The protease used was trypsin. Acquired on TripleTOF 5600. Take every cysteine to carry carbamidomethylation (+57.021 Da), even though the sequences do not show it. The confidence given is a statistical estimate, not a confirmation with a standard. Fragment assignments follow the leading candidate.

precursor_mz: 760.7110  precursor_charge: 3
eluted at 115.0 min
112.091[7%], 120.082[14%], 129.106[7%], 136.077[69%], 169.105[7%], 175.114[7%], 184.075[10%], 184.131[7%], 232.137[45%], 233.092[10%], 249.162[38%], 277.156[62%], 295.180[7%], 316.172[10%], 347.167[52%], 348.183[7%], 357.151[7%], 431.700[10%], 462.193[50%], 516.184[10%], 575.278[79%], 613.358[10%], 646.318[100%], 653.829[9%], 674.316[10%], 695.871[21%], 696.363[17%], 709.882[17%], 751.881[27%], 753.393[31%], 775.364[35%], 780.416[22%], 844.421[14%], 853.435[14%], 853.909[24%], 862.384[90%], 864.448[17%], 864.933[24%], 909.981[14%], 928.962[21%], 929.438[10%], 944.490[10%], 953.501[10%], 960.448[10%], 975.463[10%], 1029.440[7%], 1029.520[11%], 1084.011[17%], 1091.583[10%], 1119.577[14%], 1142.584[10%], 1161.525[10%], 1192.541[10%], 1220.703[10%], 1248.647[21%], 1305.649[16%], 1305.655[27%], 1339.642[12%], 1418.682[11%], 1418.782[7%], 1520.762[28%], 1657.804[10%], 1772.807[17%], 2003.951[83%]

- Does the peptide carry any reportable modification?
  No, there is none to report.

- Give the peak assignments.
  F immonium 120.08
Y immonium 136.08
y_2 232.14
a_2 249.16
b_2 277.16
y_3 347.17
y_8++ 431.70
y_4 462.19
y_5 575.28
y_6 646.32
b_12++ 709.88
b_13++ 753.39
y_7 775.36
b_6 780.42
b_15-H2O++ 844.42
b_15++ 853.44
y_8 862.38
y_16++ 864.45
b_16++ 909.98
y_17++ 928.96
y_9 975.46
y_19++ 1084.01
b_9 1119.58
y_11 1161.53
b_10 1248.65
b_11 1305.65
y_18 2003.95

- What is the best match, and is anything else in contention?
  LYFEARPLEEGLSEAIDDGR (secure)

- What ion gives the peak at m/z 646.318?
  The ion observed at m/z 646.318 is y_6. It represents the last 6 residues (AIDDGR), charge 1+.

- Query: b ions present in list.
  b2, b6, b9, b10, b11, b12, b13, b15 and b16.

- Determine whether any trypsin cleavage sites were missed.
  Zero missed sites.